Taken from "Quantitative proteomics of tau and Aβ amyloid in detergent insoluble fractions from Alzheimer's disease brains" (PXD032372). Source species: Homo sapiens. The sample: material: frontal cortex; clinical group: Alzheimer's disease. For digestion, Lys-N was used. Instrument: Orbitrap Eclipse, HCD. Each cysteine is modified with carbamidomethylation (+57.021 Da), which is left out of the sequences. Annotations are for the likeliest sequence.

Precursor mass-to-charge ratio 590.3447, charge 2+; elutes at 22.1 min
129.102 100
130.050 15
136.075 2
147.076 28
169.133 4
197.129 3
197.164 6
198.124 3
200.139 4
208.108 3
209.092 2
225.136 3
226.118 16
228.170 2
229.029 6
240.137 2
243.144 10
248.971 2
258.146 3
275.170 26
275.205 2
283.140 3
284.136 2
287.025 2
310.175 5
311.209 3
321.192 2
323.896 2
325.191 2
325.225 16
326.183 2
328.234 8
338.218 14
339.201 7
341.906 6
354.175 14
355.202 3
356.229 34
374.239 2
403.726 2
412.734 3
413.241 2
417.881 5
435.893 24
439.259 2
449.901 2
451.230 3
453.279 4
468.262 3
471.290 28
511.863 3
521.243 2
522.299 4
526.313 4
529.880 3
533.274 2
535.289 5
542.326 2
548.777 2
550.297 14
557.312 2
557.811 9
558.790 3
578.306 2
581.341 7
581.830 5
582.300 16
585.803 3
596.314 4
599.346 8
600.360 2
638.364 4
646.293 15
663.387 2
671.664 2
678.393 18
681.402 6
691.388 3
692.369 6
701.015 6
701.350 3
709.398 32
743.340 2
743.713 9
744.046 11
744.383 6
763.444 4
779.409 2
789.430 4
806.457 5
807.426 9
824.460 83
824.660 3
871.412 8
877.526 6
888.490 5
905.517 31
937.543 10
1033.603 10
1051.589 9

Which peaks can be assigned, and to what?
* 130.050 = y1-NH3
* 147.076 = y1
* 169.133 = PV-CO internal
* 197.129 = PV internal
* 225.136 = b2-H2O
* 226.118 = b2-NH3
* 228.170 = VK internal
* 243.144 = b2
* 258.146 = y2-NH3
* 275.170 = y2
* 283.140 = PQG internal
* 325.225 = PVK internal
* 328.234 = a3
* 338.218 = b3-H2O
* 339.201 = b3-NH3
* 354.175 = PQGA internal
* 355.202 = b7^2
* 356.229 = b3
* 374.239 = y3
* 403.726 = b8^2
* 412.734 = y8^2
* 451.230 = PQGAP internal
* 453.279 = b4
* 471.290 = y4
* 542.326 = y5
* 550.297 = PQGAPV internal
* 581.341 = b5
* 581.830 = parent-NH3^2
* 599.346 = y6
* 638.364 = b6
* 681.402 = a7
* 691.388 = b7-H2O
* 692.369 = b7-NH3
* 709.398 = b7
* 789.430 = b8-NH3
* 806.457 = b8
* 807.426 = y8-NH3
* 824.460 = y8
* 877.526 = a9
* 888.490 = b9-NH3
* 905.517 = b9
* 937.543 = y9
* 1033.603 = b10
* 1051.589 = y10

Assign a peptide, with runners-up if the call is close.
1. KNIPQGAPVKQ: 99%